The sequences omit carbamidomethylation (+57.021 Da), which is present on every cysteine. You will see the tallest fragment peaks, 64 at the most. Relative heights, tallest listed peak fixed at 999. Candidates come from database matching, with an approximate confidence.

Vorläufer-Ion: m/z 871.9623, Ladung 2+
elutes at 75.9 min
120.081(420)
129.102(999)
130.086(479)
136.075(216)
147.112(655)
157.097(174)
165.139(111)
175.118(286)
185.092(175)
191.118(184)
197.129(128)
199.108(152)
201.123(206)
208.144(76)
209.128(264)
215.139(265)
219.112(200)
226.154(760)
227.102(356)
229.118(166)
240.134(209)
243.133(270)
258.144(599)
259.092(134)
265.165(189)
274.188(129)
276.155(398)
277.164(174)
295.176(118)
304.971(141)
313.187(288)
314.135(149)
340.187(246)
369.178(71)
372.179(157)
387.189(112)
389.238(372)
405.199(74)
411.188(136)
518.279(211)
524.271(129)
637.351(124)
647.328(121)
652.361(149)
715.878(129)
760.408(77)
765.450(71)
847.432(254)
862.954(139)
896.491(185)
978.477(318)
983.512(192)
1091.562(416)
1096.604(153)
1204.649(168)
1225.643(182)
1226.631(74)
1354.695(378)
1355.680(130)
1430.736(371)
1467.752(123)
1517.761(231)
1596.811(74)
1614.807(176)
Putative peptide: KPSPEILMSLEELEK
Probability correct: 99%
Modified residues: none | Calculated mass: 1741.9172 Da | Precursor mass error: -4.1 ppm | Backbone bonds with an ion: 13 of 14 | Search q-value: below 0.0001 | From protein: Intermembrane lipid transfer protein VPS13A (Vps13a, Q5H8C4) | Location: 377-391 | Protein's organism: Mus musculus | Neutral mass: 1741.910 Da | Stretches of unproven order: P4-E5
Explained peaks: 129.102 y1-H2O, 130.086 y1-NH3, 147.112 y1, 157.097 int. PS-CO, 185.092 int. PS, 199.108 int. PE-CO, 201.123 int. SL, 208.144 b2-H2O, 209.128 b2-NH3, 215.139 int. EI-CO, 226.154 b2, 227.102 int. PE, 243.133 int. EI, 258.144 y2-H2O, 259.092 int. EE, 276.155 y2, 295.176 b3-H2O, 313.187 b3, 314.135 int. SPE, 340.187 int. PEI, 389.238 y3, 411.188 int. PSPE, 518.279 y4, 524.271 int. PSPEI, 637.351 int. PSPEIL, 647.328 y5, 652.361 b6, 715.878 y12++, 760.408 y6, 765.450 b7, 847.432 y7, 862.954 prec-H2O++, 896.491 b8, 978.477 y8, 983.512 b9, 1091.562 y9, 1096.604 b10, 1204.649 y10, 1225.643 b11, 1354.695 b12, 1430.736 y12, 1467.752 b13, 1517.761 y13, 1596.811 b14, 1614.807 y14

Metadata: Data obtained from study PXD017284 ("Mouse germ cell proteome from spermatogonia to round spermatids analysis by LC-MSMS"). Sample source (organism): Mus musculus. Conditions of this sample: material: male germ cells; fraction: fraction 1. enzyme=trypsin. Instrument = Q Exactive HF; fragmentation = HCD.